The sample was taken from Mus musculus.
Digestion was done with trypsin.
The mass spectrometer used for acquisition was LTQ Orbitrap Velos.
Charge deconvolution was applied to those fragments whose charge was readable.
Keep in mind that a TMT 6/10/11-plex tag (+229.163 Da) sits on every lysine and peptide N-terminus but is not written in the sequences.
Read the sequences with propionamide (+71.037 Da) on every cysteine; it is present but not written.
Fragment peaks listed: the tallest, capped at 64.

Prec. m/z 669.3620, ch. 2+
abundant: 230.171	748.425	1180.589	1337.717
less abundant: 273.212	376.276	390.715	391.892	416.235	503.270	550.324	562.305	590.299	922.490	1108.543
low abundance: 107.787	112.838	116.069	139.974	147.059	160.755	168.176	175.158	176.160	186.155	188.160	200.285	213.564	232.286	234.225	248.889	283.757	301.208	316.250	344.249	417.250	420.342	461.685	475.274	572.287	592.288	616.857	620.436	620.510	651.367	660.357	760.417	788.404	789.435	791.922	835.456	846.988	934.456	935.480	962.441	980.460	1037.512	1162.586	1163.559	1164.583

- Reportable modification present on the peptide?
  No, none.

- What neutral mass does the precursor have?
  1336.709 Da, calculated as (m/z − 1.00728) × 2.

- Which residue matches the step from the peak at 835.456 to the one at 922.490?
  Subtraction gives 87.034, which matches the residue mass of serine (S) (87.032).

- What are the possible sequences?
  ADSSPTCK, very strong, 99%

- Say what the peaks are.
  376.28 y1+ +K; 550.32 y2+ +C; 651.37 y3+ +T; 748.43 y4+ +P; 835.46 y5+ +S; 922.49 y6+ +S; 1037.51 y7+ +D; 301.21 b1+ +A; 416.24 b2+ +D; 503.27 b3+ +S; 590.30 b4+ +S; 788.40 b6+ +PT; 962.44 b7+ +C; 572.29 b4-H2O+; 273.21 a1+; 475.27 a3+; 562.31 a4+; 934.46 a7+; 660.36 precursor-H2O++; 1337.72 precursor+; 230.17 intact tag

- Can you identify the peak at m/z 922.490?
  At m/z 922.490 the ion is y6+, which denotes the last 6 residues (SSPTCK), charge 1+.